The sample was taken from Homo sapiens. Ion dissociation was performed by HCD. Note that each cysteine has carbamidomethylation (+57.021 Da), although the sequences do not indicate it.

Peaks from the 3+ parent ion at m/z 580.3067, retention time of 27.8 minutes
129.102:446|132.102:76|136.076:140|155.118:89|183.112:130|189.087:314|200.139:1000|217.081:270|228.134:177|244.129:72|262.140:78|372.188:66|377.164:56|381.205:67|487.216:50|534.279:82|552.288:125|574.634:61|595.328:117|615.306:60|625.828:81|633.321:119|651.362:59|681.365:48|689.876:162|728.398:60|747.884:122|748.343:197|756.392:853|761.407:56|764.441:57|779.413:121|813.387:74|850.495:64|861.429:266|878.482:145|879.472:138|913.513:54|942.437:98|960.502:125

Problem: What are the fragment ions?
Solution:
m/z 262.140: y2
m/z 377.164: y3
m/z 189.087: y3++
m/z 633.321: y5
m/z 748.343: y6
m/z 861.429: y7
m/z 960.502: y8
m/z 756.392: y13++
m/z 228.134: b2
m/z 595.328: b5
m/z 779.413: b7
m/z 878.482: b8
m/z 244.129: y2-H2O
m/z 487.216: y4-H2O
m/z 615.306: y5-H2O
m/z 747.884: y13-NH3++
m/z 761.407: b7-H2O
m/z 381.205: b7-H2O++
m/z 200.139: a2
m/z 574.634: precursor-NH3+++
m/z 372.188: internal DKQ
m/z 552.288: internal PRNPS

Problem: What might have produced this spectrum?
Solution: NLPRNPSVIDKQDKD - very strong

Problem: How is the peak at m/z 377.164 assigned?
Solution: The ion y3 gives the peak at m/z 377.164; it corresponds to the last 3 residues (DKD), charge 1+.